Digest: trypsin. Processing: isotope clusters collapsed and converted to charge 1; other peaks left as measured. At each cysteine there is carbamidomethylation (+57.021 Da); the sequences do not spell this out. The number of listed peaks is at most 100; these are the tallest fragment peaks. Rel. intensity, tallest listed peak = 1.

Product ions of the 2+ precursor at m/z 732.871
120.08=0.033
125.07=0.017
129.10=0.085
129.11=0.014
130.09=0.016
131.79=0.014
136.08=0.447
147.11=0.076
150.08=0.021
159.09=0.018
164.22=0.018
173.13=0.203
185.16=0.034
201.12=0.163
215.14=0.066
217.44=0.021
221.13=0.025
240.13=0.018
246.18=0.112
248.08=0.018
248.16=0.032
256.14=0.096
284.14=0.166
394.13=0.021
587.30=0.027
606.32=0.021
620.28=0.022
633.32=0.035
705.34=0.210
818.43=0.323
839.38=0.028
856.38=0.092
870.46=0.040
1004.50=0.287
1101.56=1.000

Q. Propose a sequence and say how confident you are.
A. SLYPWINTEDVK
Reliability: 99%

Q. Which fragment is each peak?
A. 129.10 is y1-H2O, 130.09 is y1-NH3, 136.08 is immonium Y, 147.11 is y1, 159.09 is immonium W, 173.13 is a2, 201.12 is b2, 246.18 is y2, 256.14 is internal-PW-CO, 284.14 is internal-PW, 705.34 is y6, 818.43 is y7, 1004.50 is y8, 1101.56 is y9

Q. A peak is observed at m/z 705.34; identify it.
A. The annotation at m/z 705.34 is y6, which stands for the last 6 residues (NTEDVK), charge 1+.

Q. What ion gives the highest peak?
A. m/z 1101.56 corresponds to y9, i.e. the last 9 residues (PWINTEDVK), charge 1+.

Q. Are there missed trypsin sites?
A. The peptide contains none.

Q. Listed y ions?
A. y1, y2, y6, y7, y8 and y9.